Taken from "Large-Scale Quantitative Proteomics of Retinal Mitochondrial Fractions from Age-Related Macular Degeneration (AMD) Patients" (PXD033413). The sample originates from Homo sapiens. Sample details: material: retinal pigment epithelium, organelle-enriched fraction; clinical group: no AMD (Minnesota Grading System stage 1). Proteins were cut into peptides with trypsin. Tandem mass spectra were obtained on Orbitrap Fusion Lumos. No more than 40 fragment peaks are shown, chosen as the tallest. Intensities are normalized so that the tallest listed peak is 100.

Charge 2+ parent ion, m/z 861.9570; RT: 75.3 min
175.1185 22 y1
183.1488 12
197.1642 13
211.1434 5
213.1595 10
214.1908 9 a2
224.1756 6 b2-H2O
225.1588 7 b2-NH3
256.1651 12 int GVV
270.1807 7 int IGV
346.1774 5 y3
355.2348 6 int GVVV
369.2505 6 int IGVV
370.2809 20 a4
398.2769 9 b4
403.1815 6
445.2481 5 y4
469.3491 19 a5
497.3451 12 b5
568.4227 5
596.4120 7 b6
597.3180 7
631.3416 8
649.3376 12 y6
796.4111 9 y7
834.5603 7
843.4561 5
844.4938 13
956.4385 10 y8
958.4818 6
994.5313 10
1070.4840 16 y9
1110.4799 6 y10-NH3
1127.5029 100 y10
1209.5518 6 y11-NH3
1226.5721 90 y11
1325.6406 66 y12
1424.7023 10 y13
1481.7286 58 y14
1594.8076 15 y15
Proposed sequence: KIGVVVGNC(cam)FGFVGNR
Confidence: confident
Modified residues: carbamidomethylation on C9; Chemical formula: C77H123N23O20S; Matched intensity: 84%; Bonds covered: 13 of 15